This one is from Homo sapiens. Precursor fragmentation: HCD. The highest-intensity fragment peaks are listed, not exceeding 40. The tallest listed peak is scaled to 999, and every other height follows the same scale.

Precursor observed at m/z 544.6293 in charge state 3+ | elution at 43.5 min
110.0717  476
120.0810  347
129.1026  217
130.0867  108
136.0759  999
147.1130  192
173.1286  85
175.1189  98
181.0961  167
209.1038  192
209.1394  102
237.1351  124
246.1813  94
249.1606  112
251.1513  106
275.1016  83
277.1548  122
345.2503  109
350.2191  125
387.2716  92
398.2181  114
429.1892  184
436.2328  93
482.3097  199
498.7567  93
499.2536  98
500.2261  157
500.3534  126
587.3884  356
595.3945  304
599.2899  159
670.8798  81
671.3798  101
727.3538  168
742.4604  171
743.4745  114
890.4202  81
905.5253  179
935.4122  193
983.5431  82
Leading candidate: YQHAVQYFLHVVK (near certain)
Modified residues: none; Theoretical neutral mass: 1630.8620 Da; Mass error: +2.5 ppm; Bonds covered: 11 of 12; Species: Homo sapiens; Order not fixed by the main ion series: Y1-Q2
Peaks accounted for: 110.0717 [H immonium], 120.0810 [F immonium], 129.1026 [y1-H2O], 130.0867 [y1-NH3], 136.0759 [Y immonium], 147.1130 [y1], 173.1286 [y3^2], 209.1038 [int(HA)], 209.1394 [int(HV-CO)], 237.1351 [int(HV)], 246.1813 [y2], 251.1513 [int(LH)], 275.1016 [b2-NH3], 345.2503 [y3], 350.2191 [int(LHV)], 398.2181 [int(FLH)], 429.1892 [b3], 436.2328 [int(QHAV)], 482.3097 [y4], 500.2261 [b4], 595.3945 [y5], 599.2899 [b5], 670.8798 [y11^2], 671.3798 [y11^2 13C], 727.3538 [b6], 742.4604 [y6], 890.4202 [b7], 905.5253 [y7]